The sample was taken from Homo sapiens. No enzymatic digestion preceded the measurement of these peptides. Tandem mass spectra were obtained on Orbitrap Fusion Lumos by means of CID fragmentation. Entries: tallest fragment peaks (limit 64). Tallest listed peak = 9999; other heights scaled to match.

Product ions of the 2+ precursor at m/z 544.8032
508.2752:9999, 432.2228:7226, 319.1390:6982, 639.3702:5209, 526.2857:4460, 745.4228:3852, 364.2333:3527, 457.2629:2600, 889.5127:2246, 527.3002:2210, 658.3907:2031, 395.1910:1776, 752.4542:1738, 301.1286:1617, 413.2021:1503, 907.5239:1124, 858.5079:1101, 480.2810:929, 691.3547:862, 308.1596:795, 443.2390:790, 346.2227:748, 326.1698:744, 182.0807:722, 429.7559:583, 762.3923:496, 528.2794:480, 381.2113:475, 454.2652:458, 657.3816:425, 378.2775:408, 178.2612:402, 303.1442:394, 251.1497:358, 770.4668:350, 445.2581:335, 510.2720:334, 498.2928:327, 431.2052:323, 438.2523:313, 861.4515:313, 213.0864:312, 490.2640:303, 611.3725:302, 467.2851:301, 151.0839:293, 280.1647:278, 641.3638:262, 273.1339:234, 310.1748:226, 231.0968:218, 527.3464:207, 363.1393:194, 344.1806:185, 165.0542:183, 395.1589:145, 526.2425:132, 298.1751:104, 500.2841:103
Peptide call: ETISLIIHY
Reliability: 99%
Elemental formula: C51H81N11O15 | Monoisotopic mass: 1087.5914 Da | Precursor error: +0.4 ppm | Intensity explained: 67% | Bonds covered: 7 of 8 | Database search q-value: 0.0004 | Protein: AP-2 complex subunit alpha-1 (AP2A1, O95782) | Protein's organism: Homo sapiens | Residues the ladder does not order: none
Matched peaks: y1 182.0807, y2 319.1390, y3 432.2228, y5 658.3907, y6 745.4228, y7 858.5079, y7²⁺ 429.7559, y8²⁺ 480.2810, b2 231.0968, b3 344.1806, b6 657.3816, b7 770.4668, b8 907.5239, b8²⁺ 454.2652, y2-H2O 301.1286, y4-H2O 527.3002, b2-H2O 213.0864, b3-H2O 326.1698, b4-H2O 413.2021, b5-H2O 526.2857, b6-H2O 639.3702, b7-H2O 752.4542, b8-H2O 889.5127, b8-H2O²⁺ 445.2581, int. IH 251.1497, int. IIH 364.2333